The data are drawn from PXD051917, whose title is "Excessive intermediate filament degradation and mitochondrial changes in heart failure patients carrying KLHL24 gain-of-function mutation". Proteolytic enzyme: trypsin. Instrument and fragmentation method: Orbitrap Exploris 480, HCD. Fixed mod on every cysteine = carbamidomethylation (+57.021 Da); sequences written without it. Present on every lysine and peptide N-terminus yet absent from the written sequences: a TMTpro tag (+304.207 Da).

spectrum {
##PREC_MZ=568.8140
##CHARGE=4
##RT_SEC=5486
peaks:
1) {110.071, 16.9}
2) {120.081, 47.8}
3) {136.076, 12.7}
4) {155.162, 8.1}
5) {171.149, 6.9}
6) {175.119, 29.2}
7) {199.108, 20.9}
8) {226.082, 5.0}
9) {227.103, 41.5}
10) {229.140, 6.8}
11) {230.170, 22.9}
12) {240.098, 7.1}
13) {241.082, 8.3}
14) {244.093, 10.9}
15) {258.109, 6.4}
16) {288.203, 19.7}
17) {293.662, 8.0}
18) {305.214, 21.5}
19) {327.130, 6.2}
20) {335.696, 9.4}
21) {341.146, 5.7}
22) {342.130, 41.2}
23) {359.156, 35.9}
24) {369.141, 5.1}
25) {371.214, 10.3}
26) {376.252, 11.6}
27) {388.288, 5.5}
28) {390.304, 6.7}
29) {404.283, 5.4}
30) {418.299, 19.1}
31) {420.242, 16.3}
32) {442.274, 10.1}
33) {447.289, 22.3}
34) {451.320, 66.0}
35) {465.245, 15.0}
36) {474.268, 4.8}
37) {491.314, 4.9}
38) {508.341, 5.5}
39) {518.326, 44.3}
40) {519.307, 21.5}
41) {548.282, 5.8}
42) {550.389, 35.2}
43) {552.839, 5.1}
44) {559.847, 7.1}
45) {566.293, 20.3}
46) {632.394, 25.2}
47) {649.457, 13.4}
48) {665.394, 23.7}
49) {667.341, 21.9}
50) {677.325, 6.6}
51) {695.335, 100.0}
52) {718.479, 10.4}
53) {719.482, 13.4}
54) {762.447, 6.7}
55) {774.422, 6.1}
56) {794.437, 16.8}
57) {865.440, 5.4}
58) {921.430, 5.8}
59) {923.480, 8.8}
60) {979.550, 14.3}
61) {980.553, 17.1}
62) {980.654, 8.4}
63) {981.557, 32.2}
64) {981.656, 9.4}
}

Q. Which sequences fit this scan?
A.
#1 AAAFEEQENETVVVK (prob. 99%)

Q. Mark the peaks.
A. F immonium (120.081) | cleaved tag (305.214) | b1 (376.252) | b2 (447.289) | y1 (451.320) | b3 (518.326) | y2 (550.389) | y3 (649.457) | b4 (665.394) | b5 (794.437) | b6 (923.480)

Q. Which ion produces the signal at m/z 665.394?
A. You are looking at b4 at m/z 665.394, which corresponds to the first 4 residues (AAAF), charge 1+.

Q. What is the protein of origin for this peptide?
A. Talin-1 (TLN1, Q9Y490), residues 2477 to 2491.